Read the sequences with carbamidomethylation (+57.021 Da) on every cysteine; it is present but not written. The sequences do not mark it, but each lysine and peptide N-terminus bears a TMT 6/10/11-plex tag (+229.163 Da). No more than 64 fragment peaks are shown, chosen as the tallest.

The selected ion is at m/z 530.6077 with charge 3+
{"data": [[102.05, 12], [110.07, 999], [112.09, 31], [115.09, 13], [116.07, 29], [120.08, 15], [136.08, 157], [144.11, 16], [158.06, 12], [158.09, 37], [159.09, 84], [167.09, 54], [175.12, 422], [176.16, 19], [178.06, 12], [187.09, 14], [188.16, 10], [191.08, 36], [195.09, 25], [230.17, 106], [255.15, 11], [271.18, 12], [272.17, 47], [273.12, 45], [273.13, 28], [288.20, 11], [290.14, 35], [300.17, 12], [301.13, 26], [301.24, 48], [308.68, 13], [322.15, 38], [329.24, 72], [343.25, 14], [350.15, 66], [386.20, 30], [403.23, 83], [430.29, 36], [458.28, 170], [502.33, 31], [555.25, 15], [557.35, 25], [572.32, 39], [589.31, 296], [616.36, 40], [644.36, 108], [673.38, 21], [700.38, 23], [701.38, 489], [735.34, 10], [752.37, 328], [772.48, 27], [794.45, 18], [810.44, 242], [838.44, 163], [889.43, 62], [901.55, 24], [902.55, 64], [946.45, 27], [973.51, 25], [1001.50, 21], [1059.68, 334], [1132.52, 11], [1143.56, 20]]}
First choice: VEWGHYWIDR 0.99
Chemical formula: C73[13C]4H105N18[15N]O18
Calculated mass: 1588.7990 Da
Precursor mass error: +1.5 ppm
Bond coverage: 9 of 9
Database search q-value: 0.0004
Source protein: Uncharacterized protein (NEMVEDRAFT_v1g186779, A7S7Y8)
Taxon: Nematostella vectensis
Residues the ladder does not order: none
Fragment annotation:
102.05,E immonium
110.07,H immonium
112.09,R-NH3 immonium
136.08,Y immonium
158.09,y_1-NH3
159.09,W immonium
167.09,internal GH-CO
175.12,y_1
195.09,internal GH
230.17,intact tag
272.17,internal WI-CO
273.12,y_2-NH3
273.13,internal HY-CO
290.14,y_2
300.17,internal WI
301.13,internal HY
301.24,a_1
322.15,internal YW-CO
329.24,b_1
350.15,internal YW
386.20,y_3-NH3
403.23,y_3
430.29,a_2
458.28,b_2
589.31,y_4
616.36,a_3
644.36,b_3
673.38,a_4
701.38,b_4
735.34,y_5-NH3
752.37,y_5
810.44,a_5
838.44,b_5
889.43,y_6
946.45,y_7
973.51,a_6
1001.50,b_6
1132.52,y_8

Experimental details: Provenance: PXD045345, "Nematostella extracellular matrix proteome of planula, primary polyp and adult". Sample species: Nematostella vectensis. Recorded for this sample: material: decellularized mesoglea (extracellular matrix). The digest was prepared with trypsin. Data acquired on Q Exactive.